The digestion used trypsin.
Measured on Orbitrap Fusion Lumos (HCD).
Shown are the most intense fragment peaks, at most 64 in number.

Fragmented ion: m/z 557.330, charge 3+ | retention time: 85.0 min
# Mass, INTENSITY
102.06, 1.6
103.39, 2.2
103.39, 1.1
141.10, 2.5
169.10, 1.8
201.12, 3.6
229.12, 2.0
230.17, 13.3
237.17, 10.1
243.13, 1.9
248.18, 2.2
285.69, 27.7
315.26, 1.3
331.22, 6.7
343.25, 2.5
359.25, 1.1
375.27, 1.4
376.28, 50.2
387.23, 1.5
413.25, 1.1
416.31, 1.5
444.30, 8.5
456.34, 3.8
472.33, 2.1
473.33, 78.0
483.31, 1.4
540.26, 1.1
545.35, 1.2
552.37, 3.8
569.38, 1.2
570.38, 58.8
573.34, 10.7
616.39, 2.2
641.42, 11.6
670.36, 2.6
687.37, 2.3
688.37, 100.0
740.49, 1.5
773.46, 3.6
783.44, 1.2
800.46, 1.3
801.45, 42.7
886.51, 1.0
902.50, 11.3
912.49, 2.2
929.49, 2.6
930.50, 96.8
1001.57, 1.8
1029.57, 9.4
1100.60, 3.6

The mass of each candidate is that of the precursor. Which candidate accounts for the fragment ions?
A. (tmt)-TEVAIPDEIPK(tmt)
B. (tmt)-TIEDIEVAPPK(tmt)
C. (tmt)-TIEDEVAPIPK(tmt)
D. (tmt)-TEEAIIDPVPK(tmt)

It's B: (tmt)-TIEDIEVAPPK(tmt).

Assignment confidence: 99%
Explained peaks: {"102.06": "immonium E", "141.10": "internal AP-CO", "169.10": "internal AP", "201.12": "internal DI-CO", "229.12": "internal DI", "230.17": "whole tag", "237.17": "y2^2+", "243.13": "internal IE", "285.69": "y3^2+", "331.22": "b1", "359.25": "y1-NH3", "376.28": "y1", "416.31": "a2", "444.30": "b2", "473.33": "y2", "545.35": "a3", "552.37": "y3-H2O", "570.38": "y3", "573.34": "b3", "641.42": "y4", "670.36": "b4-H2O", "688.37": "b4", "740.49": "y5", "773.46": "a5", "783.44": "b5-H2O", "801.45": "b5", "902.50": "a6", "912.49": "b6-H2O", "930.50": "b6", "1001.57": "a7", "1029.57": "b7", "1100.60": "b8"}